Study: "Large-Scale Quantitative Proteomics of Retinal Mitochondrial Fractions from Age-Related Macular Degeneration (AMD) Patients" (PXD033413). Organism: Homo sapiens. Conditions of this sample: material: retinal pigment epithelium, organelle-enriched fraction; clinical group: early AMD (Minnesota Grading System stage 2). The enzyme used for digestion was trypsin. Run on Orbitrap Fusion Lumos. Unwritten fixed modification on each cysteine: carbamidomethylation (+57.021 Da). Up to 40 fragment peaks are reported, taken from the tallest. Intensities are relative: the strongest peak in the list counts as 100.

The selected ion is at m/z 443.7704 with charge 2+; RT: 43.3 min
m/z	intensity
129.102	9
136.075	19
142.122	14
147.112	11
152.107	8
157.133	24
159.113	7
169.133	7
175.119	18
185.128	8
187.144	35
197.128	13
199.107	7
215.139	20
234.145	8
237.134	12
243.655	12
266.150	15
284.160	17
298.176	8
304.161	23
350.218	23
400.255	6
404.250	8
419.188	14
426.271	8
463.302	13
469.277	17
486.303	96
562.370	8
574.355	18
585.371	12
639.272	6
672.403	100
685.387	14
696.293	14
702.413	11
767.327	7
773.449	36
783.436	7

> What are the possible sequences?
{"LTSVPTLR": "near certain"}

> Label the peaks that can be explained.
- y6, 672.403
- y4, 486.303
- y7, 773.449
- a2, 187.144
- b2, 215.139
- y1, 175.119
- y4-NH3, 469.277
- b3-H2O, 284.160
- b2-H2O, 197.128
- y5, 585.371
- y4++, 243.655
- int(VPT), 298.176
- int(PT), 199.107

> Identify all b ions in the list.
b2.